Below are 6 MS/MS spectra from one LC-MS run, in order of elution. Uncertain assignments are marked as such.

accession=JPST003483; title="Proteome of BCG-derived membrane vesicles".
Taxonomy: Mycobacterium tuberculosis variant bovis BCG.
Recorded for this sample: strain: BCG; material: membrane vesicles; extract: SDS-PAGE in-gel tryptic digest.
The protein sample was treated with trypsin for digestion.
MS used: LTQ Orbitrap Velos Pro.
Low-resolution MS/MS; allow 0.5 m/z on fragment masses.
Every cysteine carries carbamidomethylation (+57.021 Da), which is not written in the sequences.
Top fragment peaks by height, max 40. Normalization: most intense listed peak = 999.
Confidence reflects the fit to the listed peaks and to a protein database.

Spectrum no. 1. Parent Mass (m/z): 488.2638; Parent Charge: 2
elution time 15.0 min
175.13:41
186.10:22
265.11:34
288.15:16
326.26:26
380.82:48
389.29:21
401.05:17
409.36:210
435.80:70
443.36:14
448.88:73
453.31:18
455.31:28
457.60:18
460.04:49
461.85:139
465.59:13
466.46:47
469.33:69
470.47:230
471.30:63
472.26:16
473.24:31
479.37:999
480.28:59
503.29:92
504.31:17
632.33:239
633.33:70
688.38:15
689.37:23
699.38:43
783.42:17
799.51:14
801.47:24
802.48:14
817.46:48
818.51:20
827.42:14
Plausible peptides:
#1 GTGKENTIR, confident
Elemental formula: C39H70N14O15 | Monoisotopic mass: 974.5145 Da | Precursor mass error: -1.5 ppm | Share of listed intensity explained: 65% | From protein: Chaperone protein DnaK (dnaK, P9WMJ9)
Marked peaks:
| m/z | ion |
|---|---|
| 479.37 | parent-H2O(2+) |
| 632.33 | y_5 |
| 409.36 | y_7(2+) |
| 503.29 | y_4 |
| 633.33 | y_5 isotope |
| 380.82 | y_6(2+) |
| 817.46 | y_7 |
| 175.13 | y_1 |
| 473.24 | b_5 |
| 455.31 | b_5-H2O |
| 326.26 | b_4-H2O |
| 801.47 | b_8 |
| 389.29 | y_3 |
| 818.51 | y_7 isotope |
| 783.42 | b_8-H2O |
| 504.31 | y_4 isotope |
| 688.38 | b_7 |
| 802.48 | b_8 isotope |

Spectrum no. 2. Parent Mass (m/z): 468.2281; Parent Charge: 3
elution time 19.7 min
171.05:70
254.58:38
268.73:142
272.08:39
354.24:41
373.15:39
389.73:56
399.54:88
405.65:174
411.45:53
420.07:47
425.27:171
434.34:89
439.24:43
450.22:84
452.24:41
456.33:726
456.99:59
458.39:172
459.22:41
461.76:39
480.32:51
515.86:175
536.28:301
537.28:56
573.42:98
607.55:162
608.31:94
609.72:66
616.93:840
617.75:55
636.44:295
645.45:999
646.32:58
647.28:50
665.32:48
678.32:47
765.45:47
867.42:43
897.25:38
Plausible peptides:
#1 LGSDAGHSAAPTYR, confident
Elemental formula: C59H91N19O21 | Monoisotopic mass: 1401.6637 Da | Precursor mass error: -0.9 ppm | Share of listed intensity explained: 68% | From protein: Phthiocerol dimycocerosate exporter MmpL7 (mmpL7, P9WJU7)
Marked peaks:
| m/z | ion |
|---|---|
| 645.45 | y_13(2+) |
| 616.93 | y_12(2+) |
| 536.28 | y_4 |
| 636.44 | y_13-H2O(2+) |
| 515.86 | y_10(2+) |
| 405.65 | y_12-H2O(3+) |
| 425.27 | b_10-H2O(2+) |
| 607.55 | y_5 |
| 268.73 | y_4(2+) |
| 573.42 | y_11(2+) |
| 434.34 | b_10(2+) |
| 171.05 | b_2 |
| 389.73 | b_9-H2O(2+) |
| 537.28 | y_4 isotope |
| 480.32 | y_9(2+) |
| 765.45 | y_7 |
| 678.32 | y_6 |
| 439.24 | y_3 |
| 867.42 | b_10 |
| 354.24 | b_8-H2O(2+) |
| 373.15 | b_4 |

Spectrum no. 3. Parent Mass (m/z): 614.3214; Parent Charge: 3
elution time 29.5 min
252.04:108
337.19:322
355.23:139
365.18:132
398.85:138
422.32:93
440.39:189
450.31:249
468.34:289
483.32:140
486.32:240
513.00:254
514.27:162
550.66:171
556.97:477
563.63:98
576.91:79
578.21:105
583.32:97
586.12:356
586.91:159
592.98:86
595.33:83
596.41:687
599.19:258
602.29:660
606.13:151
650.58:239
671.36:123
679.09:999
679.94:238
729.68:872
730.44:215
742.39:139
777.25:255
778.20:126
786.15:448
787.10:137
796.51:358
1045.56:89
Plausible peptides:
#1 GGSLQEVADTSPSPVGAIR, possible
Marked peaks:
| m/z | ion |
|---|---|
| 796.51 | y_8 |
| 586.12 | y_12(2+) |
| 777.25 | b_17(2+) |
| 550.66 | y_11(2+) |
| 514.27 | b_11-H2O(2+) |
| 742.39 | b_8 |
| 398.85 | y_8(2+) |
| 671.36 | b_7 |
| 1045.56 | b_11 |
| 595.33 | y_6-NH3 |
| 576.91 | y_12-H2O(2+) |

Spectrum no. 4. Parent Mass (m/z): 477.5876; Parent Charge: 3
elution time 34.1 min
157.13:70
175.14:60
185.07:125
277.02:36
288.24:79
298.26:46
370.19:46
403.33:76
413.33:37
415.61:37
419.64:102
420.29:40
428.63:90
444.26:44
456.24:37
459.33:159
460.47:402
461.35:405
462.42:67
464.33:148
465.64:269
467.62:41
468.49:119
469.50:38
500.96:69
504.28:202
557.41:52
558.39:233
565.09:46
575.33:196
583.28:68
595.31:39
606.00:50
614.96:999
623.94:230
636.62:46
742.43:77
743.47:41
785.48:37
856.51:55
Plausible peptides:
#1 ALLDAVDSAATDIR, confident
Elemental formula: C60H103N17O23 | Monoisotopic mass: 1429.7413 Da | Precursor mass error: -0.2 ppm | Share of listed intensity explained: 57% | From protein: UPF0603 protein Rv2345 (Rv2345, P9WFJ5)
Marked peaks:
| m/z | ion |
|---|---|
| 614.96 | y_12-H2O(2+) |
| 558.39 | y_11-H2O(2+) or y_5-NH3 |
| 623.94 | y_12(2+) |
| 504.28 | y_4 |
| 575.33 | y_5 |
| 464.33 | b_10(2+) |
| 185.07 | b_2 |
| 419.64 | b_9-H2O(2+) |
| 428.63 | b_9(2+) |
| 288.24 | y_2 |
| 403.33 | y_3 |
| 583.28 | b_6 |
| 175.14 | y_1 |
| 856.51 | b_9 |
| 557.41 | y_5-H2O |
| 298.26 | b_3 |
| 413.33 | b_4 |
| 785.48 | b_8 |

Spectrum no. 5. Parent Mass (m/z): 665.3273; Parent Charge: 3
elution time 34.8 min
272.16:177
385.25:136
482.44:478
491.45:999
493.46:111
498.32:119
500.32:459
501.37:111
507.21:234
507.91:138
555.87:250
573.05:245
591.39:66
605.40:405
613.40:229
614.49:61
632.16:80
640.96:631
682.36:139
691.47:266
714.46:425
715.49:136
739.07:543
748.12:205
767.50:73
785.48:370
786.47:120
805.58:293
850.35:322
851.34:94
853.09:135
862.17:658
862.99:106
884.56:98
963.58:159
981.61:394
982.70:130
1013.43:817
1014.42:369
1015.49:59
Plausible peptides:
#1 DGRDDSGFYPVATLDIPR, confident
Elemental formula: C87H132N24O30 | Monoisotopic mass: 1992.9541 Da | Precursor mass error: +3.0 ppm | Share of listed intensity explained: 90%
Marked peaks:
| m/z | ion |
|---|---|
| 491.45 | y_9(2+) |
| 1013.43 | b_9 |
| 862.17 | b_16(2+) |
| 640.96 | b_12(2+) |
| 739.07 | b_14-H2O(2+) |
| 500.32 | y_4 |
| 714.46 | y_6 |
| 605.40 | b_11(2+) |
| 981.61 | y_9 |
| 785.48 | y_7 |
| 1014.42 | b_9 isotope |
| 850.35 | b_8 |
| 805.58 | b_15(2+) |
| 691.47 | b_13(2+) |
| 555.87 | b_10(2+) |
| 573.05 | y_10(2+) |
| 507.21 | b_9(2+) |
| 613.40 | y_5 |
| 748.12 | b_14(2+) |
| 272.16 | y_2 |
| 963.58 | y_9-H2O |
| 682.36 | b_13-H2O(2+) |
| 385.25 | y_3 |
| 715.49 | y_6 isotope |
| 853.09 | b_16-H2O(2+) |
| 982.70 | y_9 isotope |
| 786.47 | y_7 isotope |
| 498.32 | b_9-H2O(2+) |
| 501.37 | y_4 isotope |
| 884.56 | y_8 |
| 851.34 | b_8 isotope |
| 614.49 | y_5 isotope |

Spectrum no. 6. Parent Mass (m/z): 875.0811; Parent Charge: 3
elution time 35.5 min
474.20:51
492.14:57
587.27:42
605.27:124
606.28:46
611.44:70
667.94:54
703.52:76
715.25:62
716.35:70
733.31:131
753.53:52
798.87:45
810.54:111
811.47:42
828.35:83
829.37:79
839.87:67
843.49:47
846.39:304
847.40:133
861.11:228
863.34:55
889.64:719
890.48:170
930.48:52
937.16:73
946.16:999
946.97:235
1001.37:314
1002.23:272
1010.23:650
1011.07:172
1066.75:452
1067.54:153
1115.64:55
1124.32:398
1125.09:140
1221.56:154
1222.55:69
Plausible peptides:
#1 GGDFDLQLGTDVAIGYASHDTDTVR, confident
Elemental formula: C112H171N31O42 | Monoisotopic mass: 2622.2198 Da | Precursor mass error: +0.6 ppm | Share of listed intensity explained: 75% | From protein: Type 1 encapsulin shell protein (enc, I6WZG6)
Marked peaks:
| m/z | ion |
|---|---|
| 946.16 | y_18(2+) |
| 889.64 | y_17(2+) |
| 1010.23 | y_19(2+) |
| 1066.75 | y_20(2+) |
| 1124.32 | y_21(2+) |
| 1001.37 | y_9 |
| 846.39 | b_8 |
| 861.11 | y_16(2+) |
| 1221.56 | y_11 |
| 733.31 | b_7 |
| 605.27 | b_6 |
| 810.54 | y_15(2+) |
| 828.35 | b_8-H2O |
| 703.52 | y_13(2+) |
| 611.44 | y_11(2+) |
| 716.35 | b_7-NH3 |
| 1222.55 | y_11 isotope |
| 715.25 | b_7-H2O |
| 492.14 | b_5 |
| 930.48 | y_8 |
| 474.20 | b_5-H2O |
| 843.49 | y_7 |
| 606.28 | b_6 isotope |
| 587.27 | b_6-H2O |